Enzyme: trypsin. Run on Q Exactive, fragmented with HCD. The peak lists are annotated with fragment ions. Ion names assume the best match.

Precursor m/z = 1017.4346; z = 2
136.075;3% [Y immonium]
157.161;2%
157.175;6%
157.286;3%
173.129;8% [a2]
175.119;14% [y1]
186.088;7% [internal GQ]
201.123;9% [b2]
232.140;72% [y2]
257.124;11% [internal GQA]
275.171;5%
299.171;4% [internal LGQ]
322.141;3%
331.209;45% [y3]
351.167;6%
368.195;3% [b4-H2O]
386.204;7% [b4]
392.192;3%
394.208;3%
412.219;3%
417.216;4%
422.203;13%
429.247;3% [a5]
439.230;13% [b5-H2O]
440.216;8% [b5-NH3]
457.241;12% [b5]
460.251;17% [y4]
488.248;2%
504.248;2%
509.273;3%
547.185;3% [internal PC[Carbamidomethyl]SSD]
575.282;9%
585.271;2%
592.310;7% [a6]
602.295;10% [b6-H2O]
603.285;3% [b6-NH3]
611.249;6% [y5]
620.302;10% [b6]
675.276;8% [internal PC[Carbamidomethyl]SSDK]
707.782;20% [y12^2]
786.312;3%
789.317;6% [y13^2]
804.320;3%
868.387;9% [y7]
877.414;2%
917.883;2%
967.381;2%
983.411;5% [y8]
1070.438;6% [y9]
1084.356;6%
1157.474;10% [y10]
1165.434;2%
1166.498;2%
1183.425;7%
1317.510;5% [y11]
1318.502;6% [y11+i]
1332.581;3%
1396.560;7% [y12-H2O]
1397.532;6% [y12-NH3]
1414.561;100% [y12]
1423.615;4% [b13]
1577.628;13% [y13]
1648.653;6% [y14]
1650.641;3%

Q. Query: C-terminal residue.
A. R (arginine).

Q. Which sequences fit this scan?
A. SLGQAYPC[Carbamidomethyl]SSDKEC[Trioxidation]EVGR
Match confidence: strong, 90%

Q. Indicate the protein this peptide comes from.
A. Dickkopf-related protein 2 (Dkk2, Q9QYZ8), residues 71 to 88.

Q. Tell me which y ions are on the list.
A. y1, y2, y3, y4, y5, y7, y8, y9, y10, y11, y12, y13 and y14.

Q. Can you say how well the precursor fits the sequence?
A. Expected m/z 1017.4306; deviation +3.9 ppm.

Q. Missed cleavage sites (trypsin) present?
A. Cleavage did not occur after K12; the total is 1.